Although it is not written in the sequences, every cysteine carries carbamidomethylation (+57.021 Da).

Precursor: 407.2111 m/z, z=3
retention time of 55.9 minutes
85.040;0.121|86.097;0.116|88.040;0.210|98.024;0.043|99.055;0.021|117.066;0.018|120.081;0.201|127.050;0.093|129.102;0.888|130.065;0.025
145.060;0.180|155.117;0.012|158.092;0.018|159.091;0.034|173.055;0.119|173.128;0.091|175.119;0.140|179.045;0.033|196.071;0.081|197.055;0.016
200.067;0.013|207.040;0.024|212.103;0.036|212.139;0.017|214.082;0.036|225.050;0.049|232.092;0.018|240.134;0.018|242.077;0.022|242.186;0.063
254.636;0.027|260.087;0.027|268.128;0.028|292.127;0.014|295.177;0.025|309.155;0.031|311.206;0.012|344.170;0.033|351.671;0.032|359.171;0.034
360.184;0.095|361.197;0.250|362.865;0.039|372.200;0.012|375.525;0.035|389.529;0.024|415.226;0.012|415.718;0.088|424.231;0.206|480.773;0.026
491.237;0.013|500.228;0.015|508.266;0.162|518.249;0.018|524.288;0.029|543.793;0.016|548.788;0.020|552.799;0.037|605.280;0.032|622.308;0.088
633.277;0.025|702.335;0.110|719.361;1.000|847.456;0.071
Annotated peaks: y1 +R (175.119); y2 +W (361.197); y3 +F (508.266); y3^2+ (254.636); y4 +N (622.308); y5 +P (719.361); y5^2+ (360.184); y6 +K (847.456); y6^2+ (424.231); y7^2+ +L (480.773); y8^2+ +S (524.288); y9^2+ +G (552.799); b2 +DG (173.055); b3 +S (260.087); y1-NH3 (158.092); y2-NH3 (344.170); y3-NH3 (491.237); y4-NH3 (605.280); y5-NH3 (702.335); y5-NH3^2+ (351.671); y6-NH3^2+ (415.718); y9-H2O^2+ (543.793); b3-H2O (242.077); a1 (88.040); a2 (145.060); a3 (232.092); internal PN (212.103); internal LK (242.186); internal PNF (359.171); imm(L/I) (86.097); imm(F) (120.081); imm(W) (159.091)
Proposed peptide: DGSLKPNFWR
Confidence: high
Formula: C56H82N16O15
Calculated monoisotopic mass: 1218.6146 Da
Bond coverage: 9 of 9
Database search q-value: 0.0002
Protein match: Beta-galactosidase (PBR_1723, D8DW02)
Protein's organism: Segatella baroniae
Stretches of unproven order: none

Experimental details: Sample from Segatella baroniae B14. Experimental condition: strain: B14; material: cells; medium: M2-B. The enzyme used for digestion was trypsin. Fragment spectra were generated by HCD and measured on Q Exactive HF.